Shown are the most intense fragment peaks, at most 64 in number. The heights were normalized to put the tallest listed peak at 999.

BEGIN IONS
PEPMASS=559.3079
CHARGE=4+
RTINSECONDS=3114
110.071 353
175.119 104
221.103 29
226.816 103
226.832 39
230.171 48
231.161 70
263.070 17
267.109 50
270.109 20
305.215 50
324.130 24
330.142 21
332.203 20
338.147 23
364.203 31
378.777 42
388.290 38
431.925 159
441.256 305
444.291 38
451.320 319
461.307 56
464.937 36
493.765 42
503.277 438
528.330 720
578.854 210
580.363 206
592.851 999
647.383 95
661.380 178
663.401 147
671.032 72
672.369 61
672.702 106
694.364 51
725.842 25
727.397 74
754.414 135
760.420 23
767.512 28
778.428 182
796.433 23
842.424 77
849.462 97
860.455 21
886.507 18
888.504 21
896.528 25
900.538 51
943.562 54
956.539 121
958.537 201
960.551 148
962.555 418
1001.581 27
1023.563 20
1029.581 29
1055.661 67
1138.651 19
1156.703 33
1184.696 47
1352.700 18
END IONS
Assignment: [TMTpro]-RIPIVGDEHADM[Oxidation]EK[TMTpro] [99%]
Mods: a TMTpro tag on the N-terminus, oxidation on M12 and a TMTpro tag on K14 | Elemental formula: C84[13C]14H162N22[15N]4O30S | Error: +0.1 ppm | Explained intensity: 65% | Precursor neutral mass: 2233.202 Da | Stretches of unproven order: I2-I4, V5-D7
Annotation:
y1 451.320
y2 580.363
y3 727.397
y3²⁺ 364.203
y4 842.424
y10²⁺ 725.842
b1²⁺ 231.161
b7 1055.661
b7²⁺ 528.330
b8 1184.696
b8²⁺ 592.851
b9²⁺ 661.380
b9³⁺ 441.256
b10³⁺ 464.937
b11²⁺ 754.414
b11³⁺ 503.277
y3-CH4SO 663.401
y3-CH4SO²⁺ 332.203
y4-CH4SO 778.428
y5-CH4SO 849.462
b4-NH3 767.512
a8 1156.703
int DM[Oxidation] 263.070
int EH 267.109
int HAD 324.130
int EHA 338.147
immonium H 110.071
cleaved tag 305.215

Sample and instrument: Proteins were proteolysed with trypsin. The experiment used Orbitrap Fusion Lumos as its mass spectrometer.